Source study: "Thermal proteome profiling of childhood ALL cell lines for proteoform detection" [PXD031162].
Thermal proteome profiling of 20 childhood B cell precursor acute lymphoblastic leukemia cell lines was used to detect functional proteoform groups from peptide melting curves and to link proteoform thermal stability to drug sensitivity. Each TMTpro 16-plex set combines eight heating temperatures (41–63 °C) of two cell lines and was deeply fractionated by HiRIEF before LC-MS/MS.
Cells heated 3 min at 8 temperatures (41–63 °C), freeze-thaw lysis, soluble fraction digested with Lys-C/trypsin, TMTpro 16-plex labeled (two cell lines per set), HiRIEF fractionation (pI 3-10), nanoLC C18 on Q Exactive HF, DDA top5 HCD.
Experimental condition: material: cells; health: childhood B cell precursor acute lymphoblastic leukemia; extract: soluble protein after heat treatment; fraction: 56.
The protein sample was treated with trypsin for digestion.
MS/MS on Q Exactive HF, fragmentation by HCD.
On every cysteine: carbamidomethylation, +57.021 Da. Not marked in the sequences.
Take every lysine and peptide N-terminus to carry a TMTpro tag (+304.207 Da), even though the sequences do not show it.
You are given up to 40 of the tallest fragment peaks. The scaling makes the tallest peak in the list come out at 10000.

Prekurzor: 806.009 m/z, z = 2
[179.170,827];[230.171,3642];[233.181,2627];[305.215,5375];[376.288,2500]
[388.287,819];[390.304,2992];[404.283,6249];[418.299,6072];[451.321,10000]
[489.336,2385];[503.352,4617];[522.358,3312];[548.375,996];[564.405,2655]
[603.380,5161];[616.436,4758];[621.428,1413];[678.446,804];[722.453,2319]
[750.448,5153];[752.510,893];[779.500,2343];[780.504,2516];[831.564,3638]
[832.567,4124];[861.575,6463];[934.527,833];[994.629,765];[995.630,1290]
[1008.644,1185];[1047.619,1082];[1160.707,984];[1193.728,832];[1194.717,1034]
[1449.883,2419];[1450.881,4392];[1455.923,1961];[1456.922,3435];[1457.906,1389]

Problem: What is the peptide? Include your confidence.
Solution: LANFPSLIK, 0.99

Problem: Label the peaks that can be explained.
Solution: 451.321 (y1) | 861.575 (y5) | 418.299 (b1) | 305.215 (intact tag) | 603.380 (b3) | 750.448 (b4) | 390.304 (a1) | 564.405 (y2) | 489.336 (b2) | 722.453 (a4) | 1008.644 (y6) | 1047.619 (b7) | 1160.707 (b8) | 934.527 (b6) | 1193.728 (y8)